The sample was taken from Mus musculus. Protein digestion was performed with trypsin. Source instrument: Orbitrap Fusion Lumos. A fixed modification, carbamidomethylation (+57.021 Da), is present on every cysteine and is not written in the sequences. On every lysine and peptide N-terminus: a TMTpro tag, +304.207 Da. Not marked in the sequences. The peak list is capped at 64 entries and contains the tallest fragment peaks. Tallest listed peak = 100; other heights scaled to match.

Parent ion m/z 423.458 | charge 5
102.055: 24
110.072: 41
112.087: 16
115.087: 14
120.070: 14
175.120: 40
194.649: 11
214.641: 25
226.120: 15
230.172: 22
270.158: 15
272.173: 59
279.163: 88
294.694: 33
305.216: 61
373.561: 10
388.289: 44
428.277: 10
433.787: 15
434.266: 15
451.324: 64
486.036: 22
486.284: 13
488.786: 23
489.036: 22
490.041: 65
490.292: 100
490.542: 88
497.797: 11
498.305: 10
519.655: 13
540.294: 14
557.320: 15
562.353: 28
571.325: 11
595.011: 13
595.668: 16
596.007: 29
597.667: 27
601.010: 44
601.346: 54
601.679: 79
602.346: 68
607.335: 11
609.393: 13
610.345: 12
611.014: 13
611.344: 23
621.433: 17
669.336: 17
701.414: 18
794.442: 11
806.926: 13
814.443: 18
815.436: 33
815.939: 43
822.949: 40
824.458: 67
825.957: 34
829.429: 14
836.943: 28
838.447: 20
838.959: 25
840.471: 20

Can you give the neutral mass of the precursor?
2112.254 Da, i.e. (m/z − 1.00728) × 5.

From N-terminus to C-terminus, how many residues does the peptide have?
Residue count: 9.

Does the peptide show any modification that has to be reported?
Nope.

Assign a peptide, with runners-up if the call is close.
- EKEKEERPR (prob. 99%)

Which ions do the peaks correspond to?
102.055 -> immonium E; 112.087 -> immonium R-NH3; 175.120 -> y1; 214.641 -> y3++; 270.158 -> y4-H2O++; 272.173 -> y2; 279.163 -> y4++; 305.216 -> tag ion; 373.561 -> y6+++; 428.277 -> y3; 433.787 -> b2++; 498.305 -> b3++; 519.655 -> b5+++; 540.294 -> y4-NH3; 557.320 -> y4; 669.336 -> y5-NH3

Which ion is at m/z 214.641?
m/z: 214.641 | Ion: y3++ | Description: the last 3 residues (RPR), charge 2+

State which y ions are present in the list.
y1, y2, y3, y4 and y6.